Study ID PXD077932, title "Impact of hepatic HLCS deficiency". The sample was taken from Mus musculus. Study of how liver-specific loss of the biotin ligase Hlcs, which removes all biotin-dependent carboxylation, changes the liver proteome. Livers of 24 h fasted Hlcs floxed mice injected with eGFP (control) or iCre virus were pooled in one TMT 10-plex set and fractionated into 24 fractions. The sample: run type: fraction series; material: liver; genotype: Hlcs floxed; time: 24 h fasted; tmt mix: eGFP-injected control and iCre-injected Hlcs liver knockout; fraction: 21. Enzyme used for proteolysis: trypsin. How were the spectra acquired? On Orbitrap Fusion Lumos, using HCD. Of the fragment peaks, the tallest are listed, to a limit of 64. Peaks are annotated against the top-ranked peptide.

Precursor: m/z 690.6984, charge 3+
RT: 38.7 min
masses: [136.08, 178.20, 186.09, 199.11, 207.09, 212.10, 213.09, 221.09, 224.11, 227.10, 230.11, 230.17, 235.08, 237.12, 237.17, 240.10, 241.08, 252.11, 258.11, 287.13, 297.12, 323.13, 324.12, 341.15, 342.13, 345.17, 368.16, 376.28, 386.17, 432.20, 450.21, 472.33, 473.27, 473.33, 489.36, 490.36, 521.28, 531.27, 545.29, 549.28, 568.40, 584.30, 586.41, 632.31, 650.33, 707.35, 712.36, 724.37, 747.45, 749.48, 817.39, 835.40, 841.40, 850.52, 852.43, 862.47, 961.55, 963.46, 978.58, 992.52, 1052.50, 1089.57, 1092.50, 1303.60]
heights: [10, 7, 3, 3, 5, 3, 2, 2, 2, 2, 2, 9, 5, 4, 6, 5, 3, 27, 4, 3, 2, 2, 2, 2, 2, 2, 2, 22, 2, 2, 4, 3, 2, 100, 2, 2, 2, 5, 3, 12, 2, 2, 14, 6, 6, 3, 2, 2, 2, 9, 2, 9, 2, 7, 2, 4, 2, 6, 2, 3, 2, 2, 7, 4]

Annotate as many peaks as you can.
473.33 y2; 252.11 b2; 376.28 y1; 586.41 y3; 549.28 b5; 136.08 imm(Y); 230.17 intact tag; 835.40 b8; 749.48 y4; 850.52 y5; 1092.50 b10; 650.33 b6; 237.17 y2 2+; 963.46 b9; 632.31 b6-H2O; 235.08 b2-NH3; 240.10 int QE-H2O; 531.27 b5-H2O; 1303.60 b12-H2O; 450.21 b4; 258.11 int QE; 212.10 int NP; 186.09 int GQ; 707.35 b7; 287.13 int TGQ; 199.11 int PT; 584.30 int PTVTGQ; 432.20 b4-H2O; 230.11 int QT; 345.17 b7-H2O 2+; 817.39 b8-H2O; 568.40 y3-H2O; 521.28 a5; 961.55 y6-NH3; 224.11 a2; 978.58 y6; 386.17 int QQE; 368.16 int QQE-H2O

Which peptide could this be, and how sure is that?
1. HNPTVTGQQEQTYLPK(+229.16) [0.99]

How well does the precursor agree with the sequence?
m/z (calc) = 690.6988; error = -0.5 ppm.